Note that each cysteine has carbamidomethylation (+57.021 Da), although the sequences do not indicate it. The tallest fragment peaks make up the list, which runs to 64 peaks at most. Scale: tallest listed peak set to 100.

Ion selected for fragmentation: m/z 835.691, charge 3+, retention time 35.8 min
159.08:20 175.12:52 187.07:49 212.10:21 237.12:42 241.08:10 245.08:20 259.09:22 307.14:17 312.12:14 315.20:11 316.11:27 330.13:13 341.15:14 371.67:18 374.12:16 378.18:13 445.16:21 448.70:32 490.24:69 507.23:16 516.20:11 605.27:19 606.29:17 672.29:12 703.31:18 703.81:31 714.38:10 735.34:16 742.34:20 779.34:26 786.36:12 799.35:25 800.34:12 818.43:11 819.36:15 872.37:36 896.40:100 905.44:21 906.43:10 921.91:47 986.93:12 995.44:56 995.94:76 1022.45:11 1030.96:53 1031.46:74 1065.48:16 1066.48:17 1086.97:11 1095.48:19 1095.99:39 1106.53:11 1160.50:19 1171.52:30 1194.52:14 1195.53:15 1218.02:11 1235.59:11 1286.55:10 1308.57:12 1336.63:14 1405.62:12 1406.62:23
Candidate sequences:
1. ADEEAFVADRDDSSTPGHDWER: very high, 99%
Mods: none; Chemical formula: C104H149N31O42; Theoretical neutral mass: 2504.0476 Da; Bonds covered: 15 of 21; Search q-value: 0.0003
Ion assignments:
159.08 20 a2
175.12 52 y1
187.07 49 b2
212.10 21 unknown
237.12 42 unknown
241.08 10 EE-H2O internal
245.08 20 DE internal
259.09 22 EE internal
307.14 17 unknown
312.12 14 EEA-H2O internal
315.20 11 unknown
316.11 27 b3
330.13 13 EEA internal
341.15 14 unknown
371.67 18 y5^2+
374.12 16 DEE internal
378.18 13 unknown
445.16 21 b4
448.70 32 y7^2+
490.24 69 y3
507.23 16 unknown
516.20 11 b5
605.27 19 y4
606.29 17 unknown
672.29 12 unknown
703.31 18 unknown
703.81 31 unknown
714.38 10 unknown
735.34 16 unknown
742.34 20 unknown
779.34 26 y13^2+
786.36 12 unknown
799.35 25 y6
800.34 12 unknown
818.43 11 unknown
819.36 15 unknown
872.37 36 y15^2+
896.40 100 y7
905.44 21 unknown
906.43 10 unknown
921.91 47 y16^2+
986.93 12 y17-NH3^2+
995.44 56 y17^2+
995.94 76 y17^2+ 13C
1022.45 11 y18-NH3^2+
1030.96 53 y18^2+
1031.46 74 y18^2+ 13C
1065.48 16 unknown
1066.48 17 y9-H2O
1086.97 11 y19-NH3^2+
1095.48 19 y19^2+
1095.99 39 y19^2+ 13C
1106.53 11 unknown
1160.50 19 unknown
1171.52 30 y10
1194.52 14 unknown
1195.53 15 unknown
1218.02 11 unknown
1235.59 11 unknown
1286.55 10 y11
1308.57 12 unknown
1336.63 14 unknown
1405.62 12 unknown
1406.62 23 unknown

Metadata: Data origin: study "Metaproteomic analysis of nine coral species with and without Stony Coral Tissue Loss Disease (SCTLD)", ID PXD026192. The peptides come from proteins digested with trypsin. The instrument in this experiment was Orbitrap Fusion Lumos.